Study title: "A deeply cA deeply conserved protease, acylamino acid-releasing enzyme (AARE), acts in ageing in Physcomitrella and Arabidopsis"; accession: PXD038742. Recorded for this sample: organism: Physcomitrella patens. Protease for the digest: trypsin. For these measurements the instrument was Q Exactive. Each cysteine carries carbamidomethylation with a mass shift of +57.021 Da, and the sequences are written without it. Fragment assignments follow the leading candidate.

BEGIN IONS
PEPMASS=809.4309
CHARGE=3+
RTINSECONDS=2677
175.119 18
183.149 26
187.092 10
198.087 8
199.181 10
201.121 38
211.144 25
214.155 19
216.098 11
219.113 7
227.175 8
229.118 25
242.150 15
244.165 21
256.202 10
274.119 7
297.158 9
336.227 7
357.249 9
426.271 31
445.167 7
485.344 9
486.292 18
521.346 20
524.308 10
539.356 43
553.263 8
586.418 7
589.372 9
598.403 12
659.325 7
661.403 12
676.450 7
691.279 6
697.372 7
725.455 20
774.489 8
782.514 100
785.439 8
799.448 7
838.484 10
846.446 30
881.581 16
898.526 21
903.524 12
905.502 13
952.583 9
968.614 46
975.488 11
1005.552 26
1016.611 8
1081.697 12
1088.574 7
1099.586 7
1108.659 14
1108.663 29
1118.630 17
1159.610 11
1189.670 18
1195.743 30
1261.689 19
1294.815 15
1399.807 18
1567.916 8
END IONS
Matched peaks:
- 244.165: y2 +PK
- 357.249: y3 +L
- 485.344: y4 +K
- 782.514: y7 +PSL
- 881.581: y8 +V
- 968.614: y9 +S
- 1081.697: y10 +I
- 1195.743: y11 +N
- 1294.815: y12 +V
- 1567.916: y14 +SW
- 1099.586: y19²⁺
- 229.118: b2 +VE
- 589.372: y11-H2O²⁺
- 201.121: a2
- 426.271: internal PSLK
- 445.167: internal TNND
- 539.356: internal PSLKL
Potential peptides:
1) VETNNDWSWVNISVPSLKLPK (confidence 99%)
Calculated mass: 2425.2642 Da | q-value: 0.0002 | Precursor neutral mass: 2425.271 Da
Probably co-isolated: FALQALEPSWITSR (2+, m/z 809.93): y1 175.119, b2 219.113, y7 846.446, y8 975.488, y9 1088.574, y10 1159.610